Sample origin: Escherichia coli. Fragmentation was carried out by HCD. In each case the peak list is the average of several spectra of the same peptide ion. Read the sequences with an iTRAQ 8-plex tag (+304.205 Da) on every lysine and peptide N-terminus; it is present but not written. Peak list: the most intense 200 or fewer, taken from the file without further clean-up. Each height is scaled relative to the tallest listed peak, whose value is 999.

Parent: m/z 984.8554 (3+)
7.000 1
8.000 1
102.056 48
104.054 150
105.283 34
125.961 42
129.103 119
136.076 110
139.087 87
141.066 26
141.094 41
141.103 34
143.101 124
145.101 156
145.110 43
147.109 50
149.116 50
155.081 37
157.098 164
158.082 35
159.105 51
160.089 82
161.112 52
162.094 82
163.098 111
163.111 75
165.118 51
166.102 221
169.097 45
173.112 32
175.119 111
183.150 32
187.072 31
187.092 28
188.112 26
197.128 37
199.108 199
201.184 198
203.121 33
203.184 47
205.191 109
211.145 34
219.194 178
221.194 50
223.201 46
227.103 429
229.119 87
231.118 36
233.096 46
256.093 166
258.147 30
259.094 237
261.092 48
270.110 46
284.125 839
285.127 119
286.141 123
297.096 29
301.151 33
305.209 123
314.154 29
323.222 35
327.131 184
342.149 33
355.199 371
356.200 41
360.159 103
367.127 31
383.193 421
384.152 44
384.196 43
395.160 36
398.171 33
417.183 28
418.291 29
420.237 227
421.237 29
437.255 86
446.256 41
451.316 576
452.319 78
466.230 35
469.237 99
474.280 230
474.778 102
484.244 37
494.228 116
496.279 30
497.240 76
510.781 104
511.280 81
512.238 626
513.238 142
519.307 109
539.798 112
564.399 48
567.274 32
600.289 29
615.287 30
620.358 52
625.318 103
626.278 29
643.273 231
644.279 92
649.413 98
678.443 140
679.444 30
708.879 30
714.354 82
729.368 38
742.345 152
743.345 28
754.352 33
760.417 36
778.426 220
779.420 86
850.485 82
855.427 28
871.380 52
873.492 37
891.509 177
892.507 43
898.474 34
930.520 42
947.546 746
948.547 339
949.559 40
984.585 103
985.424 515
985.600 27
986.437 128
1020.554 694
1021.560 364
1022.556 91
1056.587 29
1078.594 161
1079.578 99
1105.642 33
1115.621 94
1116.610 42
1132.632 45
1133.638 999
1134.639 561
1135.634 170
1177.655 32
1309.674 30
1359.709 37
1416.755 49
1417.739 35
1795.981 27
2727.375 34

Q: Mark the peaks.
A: 451.316: y1 +K | 564.399: y2 +I | 678.443: y3 +N | 850.485: y5 +GD | 947.546: y6 +P | 474.280: y6++ | 1078.594: y7 +M | 539.798: y7++ | 1177.655: y8 +V | 420.237: b1 +D | 519.307: b2 +V | 620.358: b3 +T | 778.426: b5 +GT | 891.509: b6 +I | 1020.554: b7 +E | 1133.638: b8 +L | 1359.709: b10 +PE | 1416.755: b11 +G | 930.520: y6-NH3 | 760.417: b5-H2O | 873.492: b6-H2O | 1115.621: b8-H2O | 1105.642: a8 | 258.147: VTG internal | 270.110: PGD internal | 284.125: PEG internal | 286.141: EGV internal | 342.149: VEM-H2O internal | 360.159: VEM internal | 383.193: PEGV internal | 384.152: PGDN internal | 417.183: GVEM internal | 497.240: PGDNI internal | 512.238: PEGVE internal | 643.273: PEGVEM internal | 102.056: imm(E) | 104.054: imm(M) | 305.209: tag ion | 285.127: PEG internal iso1 | 384.196: PEGV internal iso1 | 421.237: b1 iso1 | 452.319: y1 iso1 | 474.778: y6++ iso1 | 513.238: PEGVE internal iso1 | 644.279: PEGVEM internal iso1 | 679.444: y3 iso1 | 779.420: b5 iso1 | 892.507: b6 iso1 | 948.547: y6 iso1 | 949.559: y6 iso2 | 1021.560: b7 iso1 | 1022.556: b7 iso2 | 1116.610: b8-H2O iso1 | 1134.639: b8 iso1 | 1135.634: b8 iso2 | 1417.739: b11 iso1

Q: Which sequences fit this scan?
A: DVTGTIELPEGVEMVMPGDNIK
Reliability: 0.99
Next best: nothing close

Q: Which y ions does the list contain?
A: y1, y2, y3, y5, y6, y7 and y8.

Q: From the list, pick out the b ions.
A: b1, b2, b3, b5, b6, b7, b8, b10 and b11.

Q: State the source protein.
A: Elongation factor Tu 2 (tufB, P0CE48), residues 337 to 358 (other genes whose proteins hold it: 1).

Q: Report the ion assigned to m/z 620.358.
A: m/z 620.358 is due to b3, that is, the first 3 residues (DVT), charge 1+.